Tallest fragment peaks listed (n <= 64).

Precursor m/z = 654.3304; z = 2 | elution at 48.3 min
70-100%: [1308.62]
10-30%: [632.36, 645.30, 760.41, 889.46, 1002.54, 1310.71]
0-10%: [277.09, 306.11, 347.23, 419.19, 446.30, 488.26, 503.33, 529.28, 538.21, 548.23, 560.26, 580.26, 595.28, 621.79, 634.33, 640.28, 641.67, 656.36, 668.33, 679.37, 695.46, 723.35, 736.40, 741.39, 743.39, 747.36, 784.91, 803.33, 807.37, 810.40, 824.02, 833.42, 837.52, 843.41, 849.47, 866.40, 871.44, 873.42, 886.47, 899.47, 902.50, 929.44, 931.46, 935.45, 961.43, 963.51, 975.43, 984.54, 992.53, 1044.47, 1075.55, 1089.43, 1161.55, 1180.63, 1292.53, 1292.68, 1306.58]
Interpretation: SW[+31.9898]IEQEGVTVK [90%]
Calculated mass: 1306.6405 Da
Intensity explained: 33%
Protein: Annexin A8 (ANXA8, P13928)
Residues: 6-16
Observed mass: 1306.646 Da
Residues the ladder does not order: S1-W2, E6-G7, T9-V10
Peak identities:
306.11  b2
347.23  y3
419.19  b3
446.30  y4
548.23  b4
632.36  y6
743.39  y7-NH3
760.41  y7
871.44  y8-H2O
889.46  y8
961.43  b8
984.54  y9-H2O
1002.54  y9
1044.47  b9-H2O
1161.55  b10

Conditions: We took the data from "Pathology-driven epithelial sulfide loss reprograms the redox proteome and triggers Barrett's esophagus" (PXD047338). Sample organism: Homo sapiens. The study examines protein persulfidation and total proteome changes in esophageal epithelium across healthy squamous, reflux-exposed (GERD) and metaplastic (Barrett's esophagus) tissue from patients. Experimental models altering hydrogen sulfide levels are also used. Sample details: material: esophageal biopsy. The protein sample was treated with trypsin for digestion. Mass spectrometer used: timsTOF Pro 2.